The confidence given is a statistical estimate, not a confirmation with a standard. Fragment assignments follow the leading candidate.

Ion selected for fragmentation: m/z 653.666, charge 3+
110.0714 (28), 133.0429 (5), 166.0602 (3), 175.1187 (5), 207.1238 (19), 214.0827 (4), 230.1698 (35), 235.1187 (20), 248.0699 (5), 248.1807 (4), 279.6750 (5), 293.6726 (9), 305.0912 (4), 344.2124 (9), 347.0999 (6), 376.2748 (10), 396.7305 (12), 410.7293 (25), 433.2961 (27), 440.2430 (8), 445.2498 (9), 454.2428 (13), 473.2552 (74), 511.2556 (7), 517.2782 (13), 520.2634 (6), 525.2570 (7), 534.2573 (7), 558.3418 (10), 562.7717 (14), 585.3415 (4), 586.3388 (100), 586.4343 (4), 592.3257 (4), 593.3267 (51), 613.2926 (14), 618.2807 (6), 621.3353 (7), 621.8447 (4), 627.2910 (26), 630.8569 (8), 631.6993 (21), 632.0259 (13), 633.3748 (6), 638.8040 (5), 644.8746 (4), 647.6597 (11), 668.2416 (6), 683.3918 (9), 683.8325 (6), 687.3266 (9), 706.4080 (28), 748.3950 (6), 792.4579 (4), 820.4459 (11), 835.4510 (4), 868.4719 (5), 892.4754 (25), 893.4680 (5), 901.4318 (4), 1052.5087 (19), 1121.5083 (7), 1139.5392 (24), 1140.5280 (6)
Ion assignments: y1 = 376.2748, y2 = 433.2961, y3 = 593.3267, y4 = 706.4080, y5 = 835.4510, y6 = 892.4754, y7 = 1052.5087, y8 = 1139.5392, y9^2+ = 638.8040, y10^2+ = 687.3266, b1 = 344.2124, b2 = 473.2552, b3 = 586.3388, b4 = 683.3918, b5 = 820.4459, b5^2+ = 410.7293, b6^2+ = 454.2428, b7^2+ = 534.2573, b8^2+ = 562.7717, b9^2+ = 627.2910, b10^2+ = 683.8325, b7-H2O^2+ = 525.2570, b9-H2O^2+ = 618.2807, a3 = 558.3418, a5 = 792.4579, parent-H2O^3+ = 647.6597, int PH-CO = 207.1238, int PH = 235.1187, int SC(+57.02) = 248.0699, int SC(+57.02)G = 305.0912, int C(+57.02)GE = 347.0999, int PHSC(+57.02)GE = 668.2416, imm. H = 110.0714, imm. C(cam) = 133.0429, intact tag = 230.1698
Interpretation: (+229.16)-NEIPHSC(+57.02)GELC(+57.02)GK(+229.16) (very high)
Chemical formula: C76[13C]8H137N21[15N]2O26S2; Intensity explained: 76%; Bond coverage: 12 of 12; Taxon: Gallus gallus

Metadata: The sample material stems from Gallus gallus. The sample: strain: specific-pathogen-free chicken; material: bursa of Fabricius; fraction: 8. The proteins underwent trypsin digestion. MS2 spectra: HCD, acquired on Q Exactive Plus.